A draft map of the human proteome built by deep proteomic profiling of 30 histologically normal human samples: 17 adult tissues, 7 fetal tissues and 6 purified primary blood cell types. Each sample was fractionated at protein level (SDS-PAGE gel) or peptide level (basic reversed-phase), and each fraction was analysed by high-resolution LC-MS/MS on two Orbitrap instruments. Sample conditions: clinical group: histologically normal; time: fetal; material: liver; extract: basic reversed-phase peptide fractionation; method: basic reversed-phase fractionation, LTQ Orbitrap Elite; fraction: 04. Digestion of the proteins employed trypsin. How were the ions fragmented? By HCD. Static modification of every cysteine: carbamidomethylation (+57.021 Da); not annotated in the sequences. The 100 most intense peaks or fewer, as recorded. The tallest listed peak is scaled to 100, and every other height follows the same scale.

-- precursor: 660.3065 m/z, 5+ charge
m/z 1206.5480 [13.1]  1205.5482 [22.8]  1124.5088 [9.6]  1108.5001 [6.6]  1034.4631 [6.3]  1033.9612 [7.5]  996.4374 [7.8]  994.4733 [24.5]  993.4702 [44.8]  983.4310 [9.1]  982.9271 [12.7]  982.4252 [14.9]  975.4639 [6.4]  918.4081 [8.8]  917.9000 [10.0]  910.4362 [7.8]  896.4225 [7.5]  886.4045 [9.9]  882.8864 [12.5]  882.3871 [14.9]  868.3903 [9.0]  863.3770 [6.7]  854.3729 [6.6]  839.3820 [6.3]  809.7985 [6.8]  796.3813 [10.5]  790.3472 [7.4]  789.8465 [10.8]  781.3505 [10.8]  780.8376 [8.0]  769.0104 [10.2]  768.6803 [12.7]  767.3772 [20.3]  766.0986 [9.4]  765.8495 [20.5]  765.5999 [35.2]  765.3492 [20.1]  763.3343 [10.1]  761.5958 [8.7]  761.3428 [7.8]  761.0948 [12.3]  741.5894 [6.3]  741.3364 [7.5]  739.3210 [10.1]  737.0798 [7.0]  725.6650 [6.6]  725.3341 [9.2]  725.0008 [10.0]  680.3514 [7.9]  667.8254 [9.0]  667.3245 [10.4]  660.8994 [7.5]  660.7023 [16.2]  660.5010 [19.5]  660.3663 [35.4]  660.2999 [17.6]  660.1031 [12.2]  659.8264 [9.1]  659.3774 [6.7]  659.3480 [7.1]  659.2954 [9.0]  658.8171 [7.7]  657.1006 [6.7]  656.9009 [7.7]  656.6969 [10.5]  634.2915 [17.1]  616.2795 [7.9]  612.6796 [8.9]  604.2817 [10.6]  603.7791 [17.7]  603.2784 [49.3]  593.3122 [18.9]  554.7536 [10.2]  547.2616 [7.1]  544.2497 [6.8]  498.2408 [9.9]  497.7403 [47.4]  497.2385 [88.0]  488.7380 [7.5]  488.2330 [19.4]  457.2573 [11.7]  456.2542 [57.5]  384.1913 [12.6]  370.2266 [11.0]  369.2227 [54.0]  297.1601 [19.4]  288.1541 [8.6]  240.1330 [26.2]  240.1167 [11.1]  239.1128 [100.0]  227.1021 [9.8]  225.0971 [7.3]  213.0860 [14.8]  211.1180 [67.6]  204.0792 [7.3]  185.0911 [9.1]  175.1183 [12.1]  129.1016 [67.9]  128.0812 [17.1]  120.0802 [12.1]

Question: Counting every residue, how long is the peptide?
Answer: 30 residues in total.

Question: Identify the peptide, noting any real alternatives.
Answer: [-17.0265]-QQPPNSFSQQHSETQGAEKPDPESSHSPPR, fairly confident

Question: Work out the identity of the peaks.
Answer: 175.1183 [y1], 369.2227 [y3], 456.2542 [y4], 593.3122 [y5], 297.1601 [y5++], 680.3514 [y6], 767.3772 [y7], 384.1913 [y7++], 896.4225 [y8], 993.4702 [y9], 497.2385 [y9++], 1108.5001 [y10], 554.7536 [y10++], 1205.5482 [y11], 603.2784 [y11++], 667.3245 [y12++], 488.2330 [y13+++], 910.4362 [y17++], 725.0008 [y20+++], 839.3820 [y23+++], 854.3729 [b15++], 288.1541 [y5-H2O++], 975.4639 [y9-H2O], 656.6969 [precursor-H2O^5], 656.9009 [precursor-NH3^5], 660.2999 [precursor^5], 185.0911 [int SP], 213.0860 [int PD], 225.0971 [int HS], 227.1021 [int PE], 120.0802 [immonium F], 370.2266 [y3 13C], 457.2573 [y4 13C], 497.7403 [y9++ 13C], 498.2408 [y9++ 13C2], 603.7791 [y11++ 13C], 604.2817 [y11++ 13C2], 657.1006 [precursor-NH3^5 13C], 660.5010 [precursor^5 13C], 660.7023 [precursor^5 13C2], 660.8994 [precursor^5 13C3], 667.8254 [y12++ 13C], 725.3341 [y20+++ 13C], 725.6650 [y20+++ 13C2], 994.4733 [y9 13C], 1206.5480 [y11 13C]

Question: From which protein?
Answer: Ubiquinone biosynthesis protein COQ9, mitochondrial (COQ9, O75208), residues 52 to 81.

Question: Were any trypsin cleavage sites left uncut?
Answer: None were missed.

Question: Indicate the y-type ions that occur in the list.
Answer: y1, y3, y4, y5, y6, y7, y8, y9, y10, y11, y12, y13, y17, y20 and y23.